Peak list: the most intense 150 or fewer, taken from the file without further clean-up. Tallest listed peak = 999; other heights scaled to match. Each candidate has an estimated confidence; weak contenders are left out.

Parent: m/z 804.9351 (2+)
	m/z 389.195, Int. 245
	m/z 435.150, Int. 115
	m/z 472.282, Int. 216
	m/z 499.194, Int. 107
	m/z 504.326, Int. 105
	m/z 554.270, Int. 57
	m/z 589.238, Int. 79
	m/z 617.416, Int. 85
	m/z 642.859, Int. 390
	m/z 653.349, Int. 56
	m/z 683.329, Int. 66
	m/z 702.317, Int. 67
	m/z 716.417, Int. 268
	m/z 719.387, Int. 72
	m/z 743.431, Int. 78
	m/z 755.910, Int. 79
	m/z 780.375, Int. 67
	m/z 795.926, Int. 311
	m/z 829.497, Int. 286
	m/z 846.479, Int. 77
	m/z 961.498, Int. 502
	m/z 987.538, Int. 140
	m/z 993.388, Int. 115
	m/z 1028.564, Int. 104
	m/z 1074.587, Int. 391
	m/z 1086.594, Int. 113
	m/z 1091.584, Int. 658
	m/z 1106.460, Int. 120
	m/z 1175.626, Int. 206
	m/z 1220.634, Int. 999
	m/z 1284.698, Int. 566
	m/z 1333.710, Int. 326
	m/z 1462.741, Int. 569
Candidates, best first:
  RPYSVILFDEIEK | 0.85
  RPYTVVLFDEIEK | 0.05
Formula: C75H117N17O22 | Calculated monoisotopic mass: 1607.8559 Da | Order not fixed by the main ion series: R1-I6, F8-D9
Annotation, taking the likeliest candidate: 716.417 = b6+, 780.375 = y6+, 795.926 = precursor-H2O++, 829.497 = b7+, 1091.584 = b9+, 1175.626 = y10-NH3+, 1220.634 = b10+, 1333.710 = b11+, 1462.741 = b12+

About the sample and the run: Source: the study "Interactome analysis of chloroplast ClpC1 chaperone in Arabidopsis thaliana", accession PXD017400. Species of origin: Arabidopsis thaliana. Sample details: material: rosette leaf, StrepTactin affinity eluate. The enzyme used for digestion was trypsin. Note that the instrument was Q Exactive.